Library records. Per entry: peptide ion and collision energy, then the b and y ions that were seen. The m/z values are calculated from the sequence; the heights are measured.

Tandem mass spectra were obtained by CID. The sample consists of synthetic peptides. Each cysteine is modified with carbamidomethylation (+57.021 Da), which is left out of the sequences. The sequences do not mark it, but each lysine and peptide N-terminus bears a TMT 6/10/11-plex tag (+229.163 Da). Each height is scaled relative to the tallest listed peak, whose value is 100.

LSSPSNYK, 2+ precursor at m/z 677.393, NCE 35
343.254=38 b1
376.276=27 y1
419.237=3 y5^2+
430.286=37 b2
517.318=50 b3
539.339=43 y2
614.371=2 b4
653.382=18 y3
701.403=4 b5
740.414=8 y4
815.446=19 b6
837.467=100 y5
924.499=35 y6
978.509=23 b7
1011.531=92 y7

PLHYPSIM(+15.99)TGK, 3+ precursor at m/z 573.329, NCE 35
289.187=11 b3^2+
341.194=3 y4^2+
370.718=19 b4^2+
376.276=18 y1
397.736=5 y5^2+
419.245=8 b5^2+
433.297=38 y2
440.307=18 b2
441.252=7 y6^2+
462.761=24 b6^2+
489.778=78 y7^2+
519.303=18 b7^2+
534.345=62 y3
577.366=20 b3
592.820=43 b8^2+
639.839=3 y9^2+
643.344=11 b9^2+
671.855=8 b10^2+
681.380=45 y4
696.381=2 y10^2+
740.429=100 b4
794.464=7 y5
881.496=7 y6
924.514=4 b6
978.549=7 y7
1037.598=4 b7

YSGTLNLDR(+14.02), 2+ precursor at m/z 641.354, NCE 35
189.135=16 y1
304.162=1 y2
393.234=17 b1
417.246=2 y3
480.266=9 b2
531.289=4 y4
537.287=6 b3
745.420=2 y6
751.419=15 b5
802.442=12 y7
865.462=24 b6
889.474=37 y8
978.546=12 b7
1093.573=100 b8

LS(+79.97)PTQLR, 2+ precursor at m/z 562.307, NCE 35
175.119=2 y1
288.203=3 y2
343.254=5 b1
416.262=4 y3
510.253=16 b2
517.309=2 y4
614.362=100 y5
781.360=2 y6
836.412=3 b5
949.496=6 b6